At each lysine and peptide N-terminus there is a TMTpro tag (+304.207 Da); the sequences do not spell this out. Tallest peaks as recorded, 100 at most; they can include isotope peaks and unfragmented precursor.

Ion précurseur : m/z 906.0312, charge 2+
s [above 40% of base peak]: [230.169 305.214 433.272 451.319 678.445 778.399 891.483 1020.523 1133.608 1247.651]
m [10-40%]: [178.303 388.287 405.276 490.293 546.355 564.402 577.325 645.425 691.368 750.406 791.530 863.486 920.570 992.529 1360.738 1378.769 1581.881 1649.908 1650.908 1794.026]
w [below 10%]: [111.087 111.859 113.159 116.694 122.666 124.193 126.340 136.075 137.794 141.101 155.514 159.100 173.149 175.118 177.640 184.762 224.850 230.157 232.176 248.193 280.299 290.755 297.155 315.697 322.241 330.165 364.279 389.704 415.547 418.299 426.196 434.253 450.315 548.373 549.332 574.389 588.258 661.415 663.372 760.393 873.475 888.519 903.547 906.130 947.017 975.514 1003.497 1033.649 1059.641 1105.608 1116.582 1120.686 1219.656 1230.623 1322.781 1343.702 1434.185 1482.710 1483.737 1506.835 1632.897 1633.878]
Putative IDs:
1. QGSNSIEINIK (very high)
PTMs: only the fixed ones
Backbone bonds with an ion: 10 of 10
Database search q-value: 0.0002
Protein's organism: Mus musculus
Peak assignments:
451.32	y1 +K
564.40	y2 +I
678.45	y3 +N
791.53	y4 +I
920.57	y5 +E
1033.65	y6 +I
1120.69	y7 +S
433.27	b1 +Q
490.29	b2 +G
577.33	b3 +S
691.37	b4 +N
778.40	b5 +S
891.48	b6 +I
1020.52	b7 +E
1133.61	b8 +I
1247.65	b9 +N
1360.74	b10 +I
661.42	y3-NH3
903.55	y5-NH3
760.39	b5-H2O
873.48	b6-H2O
1003.50	b7-NH3
1116.58	b8-NH3
1230.62	b9-NH3
1343.70	b10-NH3
405.28	a1
549.33	a3
663.37	a4
750.41	a5
863.49	a6
992.53	a7
1105.61	a8
1219.66	a9
330.17	int. SIE
305.21	cleaved tag

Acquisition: Organism of origin: Mus musculus. Sample conditions: strain: C57BL/6J; genotype: wild type; mixed in run: ages 6, 15, 24 and 30 months. enzyme=trypsin. Which instrument? Orbitrap Fusion Lumos.